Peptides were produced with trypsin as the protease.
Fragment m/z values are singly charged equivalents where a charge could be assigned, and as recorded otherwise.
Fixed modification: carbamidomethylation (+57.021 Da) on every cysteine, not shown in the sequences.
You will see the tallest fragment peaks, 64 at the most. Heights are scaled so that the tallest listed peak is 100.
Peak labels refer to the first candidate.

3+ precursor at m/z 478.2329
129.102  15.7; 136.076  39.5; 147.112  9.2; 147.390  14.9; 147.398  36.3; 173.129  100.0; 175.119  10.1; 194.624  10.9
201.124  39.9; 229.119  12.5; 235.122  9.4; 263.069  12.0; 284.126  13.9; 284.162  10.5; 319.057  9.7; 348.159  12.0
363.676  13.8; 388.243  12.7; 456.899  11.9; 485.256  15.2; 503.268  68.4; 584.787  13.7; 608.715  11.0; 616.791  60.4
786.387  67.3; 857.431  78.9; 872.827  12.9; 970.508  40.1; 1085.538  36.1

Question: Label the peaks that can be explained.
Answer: 175.12 y1 +R, 388.24 y3 +GR, 194.62 y3^2+, 503.27 y4 +N(deam), 786.39 y7 +PAD, 857.43 y8 +A, 970.51 y9 +I, 1085.54 y10 +D, 616.79 y11^2+ +M(ox), 201.12 b2 +SL, 348.16 b3 +M(ox), 485.26 y4-H2O, 584.79 y11-CH4SO^2+, 284.16 b3-CH4SO, 173.13 a2, 456.90 p-CH4SO^3+, 229.12 int. DI, 263.07 int. M(ox)D, 284.13 int. PAD

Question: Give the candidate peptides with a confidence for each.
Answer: SLM(ox)DIAPADN(deam)GRR
How sure: 98%

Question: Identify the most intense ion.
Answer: m/z 173.129: a2, the first 2 residues (SL), charge 1+, minus CO.

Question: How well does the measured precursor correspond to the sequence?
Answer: Calculated m/z 478.2332 implies an error of -0.5 ppm.

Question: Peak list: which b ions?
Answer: b2 and b3.

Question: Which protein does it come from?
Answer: DNA topoisomerase 2 (LOC113498195, A0A7E5W079, Trichoplusia ni), residues 1225 to 1237.